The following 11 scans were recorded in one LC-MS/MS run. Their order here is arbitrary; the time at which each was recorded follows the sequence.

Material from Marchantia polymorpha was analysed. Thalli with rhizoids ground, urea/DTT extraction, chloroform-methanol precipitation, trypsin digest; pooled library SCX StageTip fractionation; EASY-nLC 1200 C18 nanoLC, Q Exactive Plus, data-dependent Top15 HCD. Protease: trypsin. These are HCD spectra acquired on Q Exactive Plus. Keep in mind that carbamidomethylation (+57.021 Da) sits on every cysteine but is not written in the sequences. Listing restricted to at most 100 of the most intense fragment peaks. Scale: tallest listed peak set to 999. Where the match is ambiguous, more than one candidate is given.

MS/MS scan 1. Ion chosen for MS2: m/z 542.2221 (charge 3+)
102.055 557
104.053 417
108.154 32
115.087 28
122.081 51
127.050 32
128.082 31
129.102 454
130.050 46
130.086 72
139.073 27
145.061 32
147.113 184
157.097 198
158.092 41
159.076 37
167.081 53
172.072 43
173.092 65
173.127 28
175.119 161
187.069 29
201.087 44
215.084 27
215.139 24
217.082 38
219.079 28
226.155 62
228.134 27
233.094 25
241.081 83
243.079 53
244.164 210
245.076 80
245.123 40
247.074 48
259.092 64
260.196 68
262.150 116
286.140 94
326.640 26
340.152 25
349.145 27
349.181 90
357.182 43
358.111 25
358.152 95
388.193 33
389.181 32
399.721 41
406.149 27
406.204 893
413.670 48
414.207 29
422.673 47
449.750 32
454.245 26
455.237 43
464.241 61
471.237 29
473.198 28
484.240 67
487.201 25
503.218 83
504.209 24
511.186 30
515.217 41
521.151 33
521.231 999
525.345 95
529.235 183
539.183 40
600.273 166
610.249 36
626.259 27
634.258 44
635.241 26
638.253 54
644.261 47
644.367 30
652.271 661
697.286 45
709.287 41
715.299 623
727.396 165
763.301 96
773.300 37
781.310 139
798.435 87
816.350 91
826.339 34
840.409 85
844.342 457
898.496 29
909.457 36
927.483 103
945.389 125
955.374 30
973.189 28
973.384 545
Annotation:
m/z 102.055: imm. E
m/z 104.053: imm. M
m/z 127.050: int. GS-H2O
m/z 145.061: int. GS
m/z 158.092: y1-NH3+
m/z 159.076: int. DA-CO
m/z 173.092: a2+
m/z 175.119: y1+
m/z 187.069: int. DA
m/z 201.087: b2+
m/z 217.082: int. DE-CO
m/z 219.079: int. MD-CO
m/z 241.081: int. EE-H2O
m/z 245.076: int. DE
m/z 245.123: y2-NH3+
m/z 247.074: int. MD
m/z 259.092: int. EE
m/z 262.150: y2+
m/z 326.640: y6++
m/z 349.145: b7-H2O++
m/z 349.181: y3+
m/z 358.152: b7++
m/z 388.193: y4-H2O+
m/z 389.181: y4-NH3+
m/z 406.204: y4+
m/z 413.670: b8-H2O++
m/z 414.207: b4+
m/z 422.673: b8++
m/z 503.218: y5-H2O+
m/z 504.209: y5-NH3+
m/z 521.231: y5+
m/z 529.235: b5+
m/z 600.273: b6+
m/z 634.258: y6-H2O+
m/z 635.241: y6-NH3+
m/z 652.271: y6+
m/z 697.286: b7-H2O+
m/z 715.299: b7+
m/z 763.301: y7-H2O+
m/z 781.310: y7+
m/z 816.350: a8+
m/z 826.339: b8-H2O+
m/z 844.342: b8+
m/z 945.389: a9+
m/z 955.374: b9-H2O+
m/z 973.384: b9+
Sequence: AERGDADEEMDGSSR (99%)
Further peaks fit a co-eluting peptide: GVEAPKEEPK (2+), giving y1+ 147.113, b2+ 157.097, y2+ 244.164, b3+ 286.140, y6+ 727.396, y7+ 798.435, b8+ 840.409
RT: 16.3 min

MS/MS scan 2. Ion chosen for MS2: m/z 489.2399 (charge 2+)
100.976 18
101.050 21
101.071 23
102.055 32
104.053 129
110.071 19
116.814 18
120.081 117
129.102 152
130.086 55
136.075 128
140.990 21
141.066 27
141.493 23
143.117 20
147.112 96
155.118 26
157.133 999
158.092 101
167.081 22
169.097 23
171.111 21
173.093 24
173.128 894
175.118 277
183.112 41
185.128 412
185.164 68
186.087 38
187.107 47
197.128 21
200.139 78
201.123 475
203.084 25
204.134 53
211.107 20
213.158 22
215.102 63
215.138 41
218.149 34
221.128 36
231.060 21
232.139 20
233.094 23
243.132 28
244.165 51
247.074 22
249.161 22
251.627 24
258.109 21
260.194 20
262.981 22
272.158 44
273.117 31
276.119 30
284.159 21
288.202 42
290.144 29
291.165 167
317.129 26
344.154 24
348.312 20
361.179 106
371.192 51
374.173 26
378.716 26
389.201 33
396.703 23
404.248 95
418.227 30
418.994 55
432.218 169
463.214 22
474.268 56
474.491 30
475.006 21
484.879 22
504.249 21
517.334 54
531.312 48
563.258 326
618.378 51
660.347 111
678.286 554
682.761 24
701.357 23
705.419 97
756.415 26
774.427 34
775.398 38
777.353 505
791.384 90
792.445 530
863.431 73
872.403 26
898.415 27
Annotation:
m/z 104.053: imm. M
m/z 158.092: y1-NH3+
m/z 173.128: a2+
m/z 175.118: y1+
m/z 183.112: b2-H2O+
m/z 185.164: int. LV-CO
m/z 187.107: int. VD-CO
m/z 201.123: b2+
m/z 203.084: int. MA
m/z 213.158: int. LV
m/z 215.102: int. VD
m/z 247.074: int. DM
m/z 258.109: int. AAD
m/z 273.117: y2-NH3+
m/z 290.144: y2+
m/z 344.154: y3-NH3+
m/z 361.179: y3+
m/z 432.218: y4+
m/z 563.258: y5+
m/z 678.286: y6+
m/z 777.353: y7+
Sequence: SLVDMAADR (99%)
Further peaks fit a co-eluting peptide: ALSSTLLSGK (2+), giving y1+ 147.112, b2+ 185.128, y2+ 204.134, b3+ 272.158, y3+ 291.165, y4+ 404.248, y5+ 517.334, y6+ 618.378, y8+ 792.445
RT: 53.2 min

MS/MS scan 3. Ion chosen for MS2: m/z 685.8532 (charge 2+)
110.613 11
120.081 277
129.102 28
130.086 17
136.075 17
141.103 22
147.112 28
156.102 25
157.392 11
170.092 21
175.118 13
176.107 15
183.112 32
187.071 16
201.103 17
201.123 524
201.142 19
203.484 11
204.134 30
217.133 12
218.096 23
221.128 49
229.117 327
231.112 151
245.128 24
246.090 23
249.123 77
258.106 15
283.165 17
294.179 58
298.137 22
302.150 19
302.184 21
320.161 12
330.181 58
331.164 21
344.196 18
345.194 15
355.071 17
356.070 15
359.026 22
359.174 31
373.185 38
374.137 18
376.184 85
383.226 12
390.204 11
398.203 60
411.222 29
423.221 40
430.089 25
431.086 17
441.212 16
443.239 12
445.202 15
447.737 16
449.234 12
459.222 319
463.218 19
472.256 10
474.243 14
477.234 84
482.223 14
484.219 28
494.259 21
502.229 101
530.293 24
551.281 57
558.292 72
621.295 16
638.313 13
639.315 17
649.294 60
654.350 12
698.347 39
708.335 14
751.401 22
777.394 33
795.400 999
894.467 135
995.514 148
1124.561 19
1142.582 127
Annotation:
m/z 120.081: imm. F
m/z 129.102: y1-H2O+
m/z 130.086: y1-NH3+
m/z 147.112: y1+
m/z 201.123: a2+
m/z 217.133: int. PF-CO
m/z 221.128: int. FT-CO
m/z 229.117: b2+
m/z 231.112: int. FT-H2O
m/z 245.128: int. PF
m/z 249.123: int. FT
m/z 258.106: int. GAE
m/z 294.179: y2+
m/z 302.150: int. PFG
m/z 344.196: int. VPF
m/z 373.185: int. PFGA
m/z 376.184: b3+
m/z 398.203: y7++
m/z 423.221: y3+
m/z 447.737: y8++
m/z 449.234: a4+
m/z 459.222: b4-H2O+
m/z 477.234: b4+
m/z 494.259: y4+
m/z 502.229: int. PFGAE
m/z 551.281: y5+
m/z 558.292: b5-H2O+
m/z 649.294: int. PFGAEF
m/z 698.347: y6+
m/z 777.394: y7-H2O+
m/z 795.400: y7+
m/z 894.467: y8+
m/z 995.514: y9+
m/z 1124.561: y10-H2O+
m/z 1142.582: y10+
Sequence: DIFTVPFGAEFK (99%)
RT: 92.8 min

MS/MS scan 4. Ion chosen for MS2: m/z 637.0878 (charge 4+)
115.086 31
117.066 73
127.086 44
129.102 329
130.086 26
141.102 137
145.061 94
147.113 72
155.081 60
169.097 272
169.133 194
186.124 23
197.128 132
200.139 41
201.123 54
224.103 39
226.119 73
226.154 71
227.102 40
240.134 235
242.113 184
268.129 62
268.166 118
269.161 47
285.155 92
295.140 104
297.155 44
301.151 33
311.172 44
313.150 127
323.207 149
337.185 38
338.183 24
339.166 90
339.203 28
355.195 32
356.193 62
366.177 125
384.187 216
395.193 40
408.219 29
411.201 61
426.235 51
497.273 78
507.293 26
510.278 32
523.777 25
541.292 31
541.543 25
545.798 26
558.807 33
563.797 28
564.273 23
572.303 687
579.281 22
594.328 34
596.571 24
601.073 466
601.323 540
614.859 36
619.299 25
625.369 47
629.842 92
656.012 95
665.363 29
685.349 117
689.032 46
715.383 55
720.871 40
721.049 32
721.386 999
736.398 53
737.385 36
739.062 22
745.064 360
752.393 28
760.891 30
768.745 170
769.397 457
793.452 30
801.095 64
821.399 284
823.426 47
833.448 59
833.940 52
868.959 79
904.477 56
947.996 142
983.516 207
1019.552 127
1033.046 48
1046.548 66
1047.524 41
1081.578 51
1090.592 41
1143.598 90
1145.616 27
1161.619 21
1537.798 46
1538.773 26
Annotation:
m/z 117.066: a2+
m/z 127.086: int. GP-CO
m/z 129.102: y1-H2O+
m/z 130.086: y1-NH3+
m/z 141.102: int. PA-CO
m/z 145.061: b2+
m/z 147.113: y1+
m/z 155.081: int. GP
m/z 169.097: int. PA
m/z 169.133: int. PV-CO
m/z 197.128: int. PV
m/z 200.139: int. AK
m/z 224.103: b3-H2O+
m/z 226.119: int. GPA
m/z 226.154: int. KP
m/z 227.102: int. PE
m/z 240.134: int. PAA
m/z 242.113: b3+
m/z 268.166: int. APV
m/z 285.155: a4+
m/z 295.140: b4-H2O+
m/z 297.155: int. GPAA
m/z 301.151: int. ASAA
m/z 313.150: b4+
m/z 323.207: int. PPK
m/z 337.185: int. PAAP
m/z 339.203: int. AAPV
m/z 355.195: int. PVAS
m/z 356.193: a5+
m/z 366.177: b5-H2O+
m/z 384.187: b5+
m/z 395.193: int. PAPE
m/z 411.201: y8++
m/z 426.235: int. PVASA
m/z 497.273: int. PVASAA
m/z 507.293: int. PAAPVA
m/z 523.777: y10++
m/z 572.303: y11++
m/z 601.073: y25++++
m/z 601.323: y25++++ iso1
m/z 656.012: y20+++
m/z 685.349: y13++
m/z 689.032: y21+++
m/z 720.871: y14++
m/z 721.386: y22+++
m/z 745.064: y23+++
m/z 768.745: y24+++
m/z 769.397: y15++
m/z 801.095: y25+++
m/z 821.399: y8+
m/z 833.448: y16++
m/z 868.959: y17++
m/z 904.477: y18++
m/z 947.996: y19++
m/z 983.516: y20++
m/z 1033.046: y21++
m/z 1046.548: y10+
m/z 1081.578: y22++
m/z 1143.598: y11+
Sequence: SGPAAPVASAAKPAPEPPKPTSSSSQK (99%)
RT: 38.4 min

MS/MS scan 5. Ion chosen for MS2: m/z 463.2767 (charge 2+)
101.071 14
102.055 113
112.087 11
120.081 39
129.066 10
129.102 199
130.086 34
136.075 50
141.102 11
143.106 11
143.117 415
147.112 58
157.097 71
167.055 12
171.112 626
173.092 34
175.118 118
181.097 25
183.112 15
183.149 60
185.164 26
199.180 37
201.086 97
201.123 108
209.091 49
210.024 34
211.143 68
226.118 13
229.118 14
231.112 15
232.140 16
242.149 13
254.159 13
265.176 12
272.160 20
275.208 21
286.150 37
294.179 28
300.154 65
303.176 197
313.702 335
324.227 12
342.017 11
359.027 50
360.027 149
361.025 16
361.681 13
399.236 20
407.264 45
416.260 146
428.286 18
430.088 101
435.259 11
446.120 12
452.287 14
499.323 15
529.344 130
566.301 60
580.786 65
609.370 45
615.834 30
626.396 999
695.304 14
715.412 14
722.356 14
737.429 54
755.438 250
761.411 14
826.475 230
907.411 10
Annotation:
m/z 101.071: imm. Q
m/z 102.055: imm. E
m/z 112.087: imm. R-NH3
m/z 143.117: a2+
m/z 171.112: b2+
m/z 173.092: int. AE-CO
m/z 175.118: y1+
m/z 183.149: int. PL-CO
m/z 201.086: int. AE
m/z 211.143: int. PL
m/z 242.149: int. IQ
m/z 265.176: y4++
m/z 272.160: a3+
m/z 286.150: y2-NH3+
m/z 300.154: b3+
m/z 303.176: y2+
m/z 313.702: y5++
m/z 324.227: int. PLI
m/z 399.236: y3-NH3+
m/z 416.260: y3+
m/z 452.287: int. PLIQ
m/z 529.344: y4+
m/z 609.370: y5-NH3+
m/z 626.396: y5+
m/z 737.429: y6-H2O+
m/z 755.438: y6+
m/z 826.475: y7+
Sequence: VAEPLIQR (99%)
RT: 41.9 min

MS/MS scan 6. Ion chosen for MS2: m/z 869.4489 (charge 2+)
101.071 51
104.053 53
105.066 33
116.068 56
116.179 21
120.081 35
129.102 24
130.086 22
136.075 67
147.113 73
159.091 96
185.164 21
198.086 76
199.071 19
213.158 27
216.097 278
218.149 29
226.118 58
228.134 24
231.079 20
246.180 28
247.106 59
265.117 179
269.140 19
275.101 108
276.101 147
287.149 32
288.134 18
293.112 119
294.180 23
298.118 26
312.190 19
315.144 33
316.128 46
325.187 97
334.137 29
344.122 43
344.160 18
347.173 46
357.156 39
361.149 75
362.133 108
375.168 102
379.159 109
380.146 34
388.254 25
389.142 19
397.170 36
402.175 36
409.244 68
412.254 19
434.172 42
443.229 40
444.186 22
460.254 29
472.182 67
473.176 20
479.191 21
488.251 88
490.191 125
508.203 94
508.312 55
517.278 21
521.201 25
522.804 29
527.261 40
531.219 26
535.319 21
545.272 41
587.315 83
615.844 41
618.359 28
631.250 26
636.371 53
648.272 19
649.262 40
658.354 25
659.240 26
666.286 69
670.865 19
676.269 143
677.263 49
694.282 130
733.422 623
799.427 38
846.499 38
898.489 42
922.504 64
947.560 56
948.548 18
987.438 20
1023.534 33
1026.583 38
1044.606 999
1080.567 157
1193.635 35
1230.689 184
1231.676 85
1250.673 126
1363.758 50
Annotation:
m/z 101.071: imm. Q
m/z 129.102: y1-H2O+
m/z 130.086: y1-NH3+
m/z 136.075: imm. Y
m/z 147.113: y1+
m/z 159.091: imm. W
m/z 198.086: int. SQ-H2O
m/z 216.097: int. SQ
m/z 226.118: int. PQ
m/z 228.134: int. QV
m/z 246.180: y2+
m/z 265.117: a2+
m/z 275.101: b2-H2O+
m/z 287.149: int. QW-CO
m/z 293.112: b2+
m/z 294.180: int. PTI-H2O
m/z 312.190: int. PTI
m/z 315.144: int. QW
m/z 325.187: int. PQV
m/z 361.149: int. YSQ-H2O
m/z 362.133: b3-H2O+
m/z 379.159: int. YSQ
m/z 380.146: b3+
m/z 402.175: int. SQW
m/z 409.244: y3+
m/z 490.191: b4-H2O+
m/z 508.203: b4+
m/z 508.312: y4+
m/z 522.804: y9++
m/z 587.315: int. PQVYV
m/z 615.844: y10++
m/z 636.371: y5+
m/z 666.286: a5+
m/z 670.865: y11-H2O++
m/z 676.269: b5-H2O+
m/z 677.263: b5-NH3+
m/z 694.282: b5+
m/z 733.422: y6+
m/z 846.499: y7+
m/z 947.560: y8+
m/z 1044.606: y9+
m/z 1230.689: y10+
Sequence: EYSQWPTIPQVYVK (99%)
Further peaks fit a co-eluting peptide: SGMVLGLGTGSTAAFAVAK (2+), giving y2+ 218.149, b3+ 276.101, b4+ 375.168, y4+ 388.254, b5+ 488.251, y5+ 535.319, b6+ 545.272, b7+ 658.354, y12+ 1080.567, y14+ 1250.673, y15+ 1363.758
RT: 84.7 min

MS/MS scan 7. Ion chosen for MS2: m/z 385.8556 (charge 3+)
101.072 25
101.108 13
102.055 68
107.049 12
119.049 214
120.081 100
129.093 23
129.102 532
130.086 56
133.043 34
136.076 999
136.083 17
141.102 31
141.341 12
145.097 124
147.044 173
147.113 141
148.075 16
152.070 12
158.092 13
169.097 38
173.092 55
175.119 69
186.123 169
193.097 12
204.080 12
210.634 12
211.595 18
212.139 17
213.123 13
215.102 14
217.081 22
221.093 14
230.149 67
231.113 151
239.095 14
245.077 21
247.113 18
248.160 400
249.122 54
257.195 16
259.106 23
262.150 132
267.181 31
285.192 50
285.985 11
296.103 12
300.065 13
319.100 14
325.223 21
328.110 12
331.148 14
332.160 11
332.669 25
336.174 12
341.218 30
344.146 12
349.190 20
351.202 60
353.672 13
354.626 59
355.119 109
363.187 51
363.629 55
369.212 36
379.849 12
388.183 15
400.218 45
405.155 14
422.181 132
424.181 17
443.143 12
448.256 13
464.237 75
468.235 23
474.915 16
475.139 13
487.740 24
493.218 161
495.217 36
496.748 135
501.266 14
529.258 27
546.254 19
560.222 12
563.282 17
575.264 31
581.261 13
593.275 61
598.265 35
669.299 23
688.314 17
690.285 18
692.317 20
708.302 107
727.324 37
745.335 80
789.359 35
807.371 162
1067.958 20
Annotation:
m/z 101.108: imm. K
m/z 102.055: imm. E
m/z 129.102: y1-H2O+
m/z 130.086: y1-NH3+
m/z 136.076: imm. Y
m/z 147.113: y1+
m/z 173.092: y3-H2O++
m/z 186.123: int. GK
m/z 193.097: a2+
m/z 215.102: int. VD
m/z 217.081: int. TD
m/z 221.093: b2+
m/z 230.149: y2-H2O+
m/z 245.077: int. DE
m/z 248.160: y2+
m/z 285.192: int. GKV
m/z 332.160: b3-NH3+
m/z 344.146: int. VDE
m/z 349.190: b3+
m/z 363.187: y3+
m/z 379.849: p-H2O+++
m/z 388.183: b7-H2O++
m/z 400.218: int. GKVD
m/z 448.256: b4+
m/z 464.237: y4+
m/z 468.235: y8++
m/z 487.740: y9-H2O++
m/z 496.748: y9++
m/z 546.254: b5-NH3+
m/z 563.282: b5+
m/z 575.264: y5-H2O+
m/z 593.275: y5+
m/z 690.285: y6-H2O+
m/z 692.317: b6+
m/z 708.302: y6+
m/z 789.359: y7-H2O+
m/z 807.371: y7+
Sequence: YGKVDETDTK (99%)
RT: 12.4 min

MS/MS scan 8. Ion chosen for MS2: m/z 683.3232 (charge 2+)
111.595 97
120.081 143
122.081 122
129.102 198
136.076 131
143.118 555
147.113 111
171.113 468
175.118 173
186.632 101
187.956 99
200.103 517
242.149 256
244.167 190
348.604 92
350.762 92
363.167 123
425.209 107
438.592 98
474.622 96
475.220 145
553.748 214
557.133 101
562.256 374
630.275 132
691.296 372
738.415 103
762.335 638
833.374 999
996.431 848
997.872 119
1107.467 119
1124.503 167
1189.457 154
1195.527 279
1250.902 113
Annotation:
m/z 136.076: imm. Y
m/z 143.118: a2+
m/z 171.113: b2+
m/z 175.118: y1+
m/z 200.103: int. AQ
m/z 242.149: b3+
m/z 363.167: int. AQY
m/z 475.220: y4+
m/z 553.748: y10-H2O++
m/z 562.256: y5+
m/z 691.296: y6+
m/z 762.335: y7+
m/z 833.374: y8+
m/z 996.431: y9+
m/z 1107.467: y10-NH3+
m/z 1124.503: y10+
m/z 1195.527: y11+
Sequence: AVAQYAAESGNER (99%)
RT: 28.7 min

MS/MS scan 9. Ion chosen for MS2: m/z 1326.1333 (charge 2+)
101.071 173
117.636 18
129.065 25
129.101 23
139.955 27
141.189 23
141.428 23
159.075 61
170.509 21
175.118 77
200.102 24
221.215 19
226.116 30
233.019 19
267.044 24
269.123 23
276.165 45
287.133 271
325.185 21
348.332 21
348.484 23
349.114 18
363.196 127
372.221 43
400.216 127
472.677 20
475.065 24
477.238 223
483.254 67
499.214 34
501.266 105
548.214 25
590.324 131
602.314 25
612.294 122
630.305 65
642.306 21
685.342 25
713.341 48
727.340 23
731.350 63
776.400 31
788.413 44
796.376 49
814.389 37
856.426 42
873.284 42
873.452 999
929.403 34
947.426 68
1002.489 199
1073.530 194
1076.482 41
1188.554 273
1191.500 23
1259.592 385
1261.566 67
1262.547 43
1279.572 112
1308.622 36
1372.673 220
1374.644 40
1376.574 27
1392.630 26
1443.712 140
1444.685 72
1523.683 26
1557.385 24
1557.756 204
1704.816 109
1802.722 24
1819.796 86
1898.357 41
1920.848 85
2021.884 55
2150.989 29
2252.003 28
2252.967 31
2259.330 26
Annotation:
m/z 101.071: imm. Q
m/z 159.075: b2+
m/z 175.118: y1+
m/z 200.102: int. AQ
m/z 269.123: b3-H2O+
m/z 276.165: y2+
m/z 287.133: b3+
m/z 363.196: y3+
m/z 372.221: a4+
m/z 400.216: b4+
m/z 477.238: y4+
m/z 483.254: b5-H2O+
m/z 501.266: b5+
m/z 590.324: y5+
m/z 602.314: a6+
m/z 612.294: b6-H2O+
m/z 630.305: b6+
m/z 713.341: b7-H2O+
m/z 731.350: b7+
m/z 776.400: y6+
m/z 814.389: b8-H2O+
m/z 856.426: y7-NH3+
m/z 873.452: y7+
m/z 947.426: b9+
m/z 1002.489: y8+
m/z 1073.530: y9+
m/z 1076.482: b10-H2O+
m/z 1188.554: y10+
m/z 1191.500: b11-NH3+
m/z 1259.592: y11+
m/z 1261.566: b12-H2O+
m/z 1262.547: b12-NH3+
m/z 1279.572: b12+
m/z 1372.673: y12+
m/z 1374.644: b13-H2O+
m/z 1443.712: y13+
m/z 1557.756: y14+
m/z 1704.816: y15+
m/z 2150.989: y19+
Sequence: SAQITETTDFNALADAEPWLNSTR (99%)
RT: 90.7 min

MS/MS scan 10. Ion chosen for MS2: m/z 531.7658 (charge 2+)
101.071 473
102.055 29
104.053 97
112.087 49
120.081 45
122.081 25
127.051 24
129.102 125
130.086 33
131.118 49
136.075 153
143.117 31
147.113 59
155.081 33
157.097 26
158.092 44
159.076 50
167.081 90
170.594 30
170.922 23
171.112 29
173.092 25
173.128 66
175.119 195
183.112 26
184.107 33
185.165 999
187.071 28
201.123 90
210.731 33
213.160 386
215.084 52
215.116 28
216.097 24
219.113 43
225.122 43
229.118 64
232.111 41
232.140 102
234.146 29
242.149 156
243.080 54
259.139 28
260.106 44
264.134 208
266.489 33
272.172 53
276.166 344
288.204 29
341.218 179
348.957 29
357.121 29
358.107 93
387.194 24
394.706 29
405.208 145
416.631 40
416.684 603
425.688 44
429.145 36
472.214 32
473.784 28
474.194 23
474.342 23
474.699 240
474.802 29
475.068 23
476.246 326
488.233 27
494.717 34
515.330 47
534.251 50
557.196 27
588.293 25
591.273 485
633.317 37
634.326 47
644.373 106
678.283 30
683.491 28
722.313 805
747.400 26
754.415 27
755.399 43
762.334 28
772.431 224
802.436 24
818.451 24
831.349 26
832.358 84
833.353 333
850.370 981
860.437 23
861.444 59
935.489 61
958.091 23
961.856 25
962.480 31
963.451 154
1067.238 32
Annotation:
m/z 101.071: imm. Q
m/z 102.055: imm. E
m/z 104.053: imm. M
m/z 112.087: imm. R-NH3
m/z 158.092: y1-NH3+
m/z 159.076: int. DA-CO
m/z 175.119: y1+
m/z 185.165: a2+
m/z 187.071: int. DA
m/z 213.160: b2+
m/z 232.111: int. QM-CO
m/z 242.149: int. LQ
m/z 259.139: y2-NH3+
m/z 260.106: int. QM
m/z 276.166: y2+
m/z 341.218: b3+
m/z 387.194: y3-H2O+
m/z 405.208: y3+
m/z 416.684: y7-H2O++
m/z 425.688: y7++
m/z 476.246: y4+
m/z 591.273: y5+
m/z 722.313: y6+
m/z 832.358: y7-H2O+
m/z 833.353: y7-NH3+
m/z 850.370: y7+
m/z 963.451: y8+
Sequence: VLQMDAETR (99%)
RT: 36.5 min

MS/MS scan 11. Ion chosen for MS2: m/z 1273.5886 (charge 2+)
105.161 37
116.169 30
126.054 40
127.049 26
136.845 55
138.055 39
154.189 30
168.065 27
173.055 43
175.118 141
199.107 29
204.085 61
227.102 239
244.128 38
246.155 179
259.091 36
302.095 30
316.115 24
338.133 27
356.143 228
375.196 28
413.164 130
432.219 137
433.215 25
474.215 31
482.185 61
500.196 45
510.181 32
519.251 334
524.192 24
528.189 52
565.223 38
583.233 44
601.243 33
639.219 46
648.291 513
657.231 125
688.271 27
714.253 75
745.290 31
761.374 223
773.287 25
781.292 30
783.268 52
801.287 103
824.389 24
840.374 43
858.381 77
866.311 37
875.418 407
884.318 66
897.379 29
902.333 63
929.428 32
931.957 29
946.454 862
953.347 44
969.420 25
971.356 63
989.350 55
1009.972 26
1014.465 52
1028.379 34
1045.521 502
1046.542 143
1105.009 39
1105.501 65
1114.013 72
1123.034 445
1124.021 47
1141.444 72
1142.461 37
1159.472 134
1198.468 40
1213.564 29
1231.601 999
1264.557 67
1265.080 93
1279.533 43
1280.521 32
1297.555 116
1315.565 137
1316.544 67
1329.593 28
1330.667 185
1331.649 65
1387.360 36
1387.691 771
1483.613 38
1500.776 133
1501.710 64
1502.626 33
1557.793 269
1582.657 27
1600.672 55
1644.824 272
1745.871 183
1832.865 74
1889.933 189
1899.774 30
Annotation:
m/z 173.055: b2+
m/z 175.118: y1+
m/z 199.107: int. EP-CO
m/z 227.102: int. EP
m/z 246.155: y2+
m/z 259.091: int. EE
m/z 302.095: b3+
m/z 316.115: int. EEG
m/z 338.133: int. EPE-H2O
m/z 356.143: int. EPE
m/z 375.196: y3+
m/z 413.164: int. PEEG
m/z 432.219: y4+
m/z 500.196: a5+
m/z 510.181: b5-H2O+
m/z 519.251: y5+
m/z 528.189: b5+
m/z 601.243: int. PEEGST
m/z 639.219: b6-H2O+
m/z 648.291: y6+
m/z 657.231: b6+
m/z 714.253: b7+
m/z 761.374: y7+
m/z 773.287: a8+
m/z 783.268: b8-H2O+
m/z 801.287: b8+
m/z 875.418: y8+
m/z 884.318: b9-H2O+
m/z 902.333: b9+
m/z 929.428: y9-NH3+
m/z 946.454: y9+
m/z 971.356: b10-H2O+
m/z 1028.379: b11-H2O+
m/z 1045.521: y10+
m/z 1123.034: y22++
m/z 1159.472: b12+
m/z 1231.601: y11+
m/z 1297.555: b14-H2O+
m/z 1315.565: b14+
m/z 1330.667: y12+
m/z 1387.691: y13+
m/z 1483.613: b15-H2O+
m/z 1500.776: y14+
m/z 1557.793: y15+
m/z 1644.824: y16+
m/z 1745.871: y17+
m/z 1889.933: y19+
Sequence: GDEPEEGSTSGLGVWVANIESGEAR (99%)
RT: 88.8 min